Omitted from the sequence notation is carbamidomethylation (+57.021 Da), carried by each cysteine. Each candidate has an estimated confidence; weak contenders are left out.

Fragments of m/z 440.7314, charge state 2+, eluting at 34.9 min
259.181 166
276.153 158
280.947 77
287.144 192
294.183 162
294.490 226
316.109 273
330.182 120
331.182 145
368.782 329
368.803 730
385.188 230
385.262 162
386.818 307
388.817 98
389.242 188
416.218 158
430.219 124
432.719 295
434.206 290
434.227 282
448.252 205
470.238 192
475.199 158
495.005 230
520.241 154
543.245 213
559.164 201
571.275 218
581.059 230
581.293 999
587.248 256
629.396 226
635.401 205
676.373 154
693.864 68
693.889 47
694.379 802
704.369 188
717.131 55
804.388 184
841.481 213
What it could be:
  WLFSAEK (confident)
PTMs: none | Chemical formula: C43H61N9O11 | Theoretical neutral mass: 879.4491 Da | Explained intensity: 26% | Bond coverage: 4 of 6 | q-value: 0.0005 | Protein match: tRNA pseudouridine synthase B (truB, Q57A98) | Protein positions: 35-41 | Species: Brucella abortus
Annotated peaks: y2 = 276.153, y4-18 = 416.218, y4 = 434.227, y5 = 581.293, y6-18 = 676.373, y6 = 694.379

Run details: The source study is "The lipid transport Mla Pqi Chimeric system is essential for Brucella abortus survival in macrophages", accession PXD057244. Sample organism: Brucella abortus. Sample conditions: material: cell lysate; extract: Strep-tag affinity pull-down of MpcA (MagStrep XT beads). Digestion enzyme: trypsin. Instrument: timsTOF Pro.